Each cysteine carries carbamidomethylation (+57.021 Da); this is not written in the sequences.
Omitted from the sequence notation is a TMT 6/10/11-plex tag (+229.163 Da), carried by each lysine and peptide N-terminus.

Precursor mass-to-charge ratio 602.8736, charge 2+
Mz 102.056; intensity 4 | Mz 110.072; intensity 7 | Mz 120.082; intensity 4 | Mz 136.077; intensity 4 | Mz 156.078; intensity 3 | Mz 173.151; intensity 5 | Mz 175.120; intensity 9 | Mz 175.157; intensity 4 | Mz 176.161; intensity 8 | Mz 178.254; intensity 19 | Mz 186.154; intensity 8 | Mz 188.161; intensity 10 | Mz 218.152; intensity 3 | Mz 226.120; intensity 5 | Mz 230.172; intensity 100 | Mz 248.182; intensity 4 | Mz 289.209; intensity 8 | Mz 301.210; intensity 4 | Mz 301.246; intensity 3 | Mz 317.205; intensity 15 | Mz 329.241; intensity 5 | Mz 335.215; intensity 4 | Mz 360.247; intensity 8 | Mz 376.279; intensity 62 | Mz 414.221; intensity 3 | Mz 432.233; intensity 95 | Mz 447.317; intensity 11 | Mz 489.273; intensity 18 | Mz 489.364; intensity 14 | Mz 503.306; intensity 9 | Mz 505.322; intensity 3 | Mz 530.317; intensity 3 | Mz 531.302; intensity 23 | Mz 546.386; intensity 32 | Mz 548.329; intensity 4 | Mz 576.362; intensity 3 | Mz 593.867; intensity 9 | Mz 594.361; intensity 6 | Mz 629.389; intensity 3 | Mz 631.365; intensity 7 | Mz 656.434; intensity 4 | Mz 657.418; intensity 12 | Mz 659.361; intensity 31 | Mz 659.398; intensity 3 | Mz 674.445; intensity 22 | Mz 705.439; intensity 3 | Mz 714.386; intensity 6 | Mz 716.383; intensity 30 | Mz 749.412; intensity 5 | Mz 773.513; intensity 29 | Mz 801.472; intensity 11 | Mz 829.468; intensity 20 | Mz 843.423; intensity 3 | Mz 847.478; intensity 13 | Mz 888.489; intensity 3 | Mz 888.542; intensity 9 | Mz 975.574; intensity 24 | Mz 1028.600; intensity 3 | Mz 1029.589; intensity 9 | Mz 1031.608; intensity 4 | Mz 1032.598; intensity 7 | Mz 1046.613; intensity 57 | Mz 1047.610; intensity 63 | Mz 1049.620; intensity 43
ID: SDVQGLK
Certainty: secure, 99%
PTMs: only the fixed ones
Formula: C47[13C]8H95N11[15N]2O16
Calculated mass: 1203.7229 Da
Explained intensity: 57%
Bond coverage: 6 of 6
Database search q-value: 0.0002
From protein: Uncharacterized protein (Dhaf_0076, B8FY40)
Protein's organism: Desulfitobacterium hafniense
Measured neutral mass: 1203.733 Da
Identified fragments: 230.17 [whole tag], 289.21 [a1], 317.21 [b1], 376.28 [y1], 414.22 [b2-H2O], 432.23 [b2], 489.36 [y2], 503.31 [a3], 531.30 [b3], 546.39 [y3], 593.87 [p-H2O(2+)], 594.36 [p-NH3(2+)], 631.37 [a4], 656.43 [y4-H2O], 657.42 [y4-NH3], 659.36 [b4], 674.45 [y4], 716.38 [b5], 773.51 [y5], 801.47 [a6], 829.47 [b6], 888.54 [y6]

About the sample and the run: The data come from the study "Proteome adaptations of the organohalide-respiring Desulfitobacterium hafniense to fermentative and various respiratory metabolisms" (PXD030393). Sample origin: Desulfitobacterium hafniense DCB-2. Recorded for this sample: strain: DCB-2; material: cells; extract: OFF-Gel peptide fraction; fraction: 02. enzyme=trypsin. Mass spectrometer Orbitrap Fusion Lumos, fragmentation HCD.